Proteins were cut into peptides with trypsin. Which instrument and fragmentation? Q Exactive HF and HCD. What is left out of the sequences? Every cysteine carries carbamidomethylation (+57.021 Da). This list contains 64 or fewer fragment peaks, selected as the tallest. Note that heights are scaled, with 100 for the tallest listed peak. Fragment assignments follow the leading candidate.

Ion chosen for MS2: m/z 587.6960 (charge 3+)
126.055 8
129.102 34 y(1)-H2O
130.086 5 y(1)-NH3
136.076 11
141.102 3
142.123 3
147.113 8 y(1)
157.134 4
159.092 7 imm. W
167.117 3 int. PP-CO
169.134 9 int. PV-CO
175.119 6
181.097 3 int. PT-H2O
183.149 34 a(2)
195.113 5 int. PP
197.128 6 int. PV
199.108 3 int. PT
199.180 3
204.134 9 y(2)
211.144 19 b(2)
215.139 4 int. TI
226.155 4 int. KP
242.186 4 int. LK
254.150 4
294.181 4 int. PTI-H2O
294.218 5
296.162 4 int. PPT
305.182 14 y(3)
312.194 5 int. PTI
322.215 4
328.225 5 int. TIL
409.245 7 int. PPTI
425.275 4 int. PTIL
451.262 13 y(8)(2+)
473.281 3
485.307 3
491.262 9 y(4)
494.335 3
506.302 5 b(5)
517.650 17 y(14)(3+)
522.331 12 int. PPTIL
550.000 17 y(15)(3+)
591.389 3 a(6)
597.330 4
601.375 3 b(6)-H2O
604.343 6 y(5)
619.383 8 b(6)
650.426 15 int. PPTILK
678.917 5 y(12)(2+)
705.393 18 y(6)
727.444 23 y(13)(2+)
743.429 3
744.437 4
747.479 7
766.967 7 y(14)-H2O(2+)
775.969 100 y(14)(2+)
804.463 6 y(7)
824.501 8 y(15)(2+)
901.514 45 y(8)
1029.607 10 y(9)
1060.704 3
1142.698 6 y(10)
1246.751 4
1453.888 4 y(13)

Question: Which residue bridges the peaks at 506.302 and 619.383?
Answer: Gap 113.081: leucine or isoleucine (L/I), residue mass 113.084.

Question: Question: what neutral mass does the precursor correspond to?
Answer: The value is 1760.066 Da, the product of (m/z − 1.00728) and 3.

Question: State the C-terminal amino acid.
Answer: Residue: lysine (K).

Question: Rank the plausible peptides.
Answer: {"LPPPTILKPVTLWTGK": 0.99}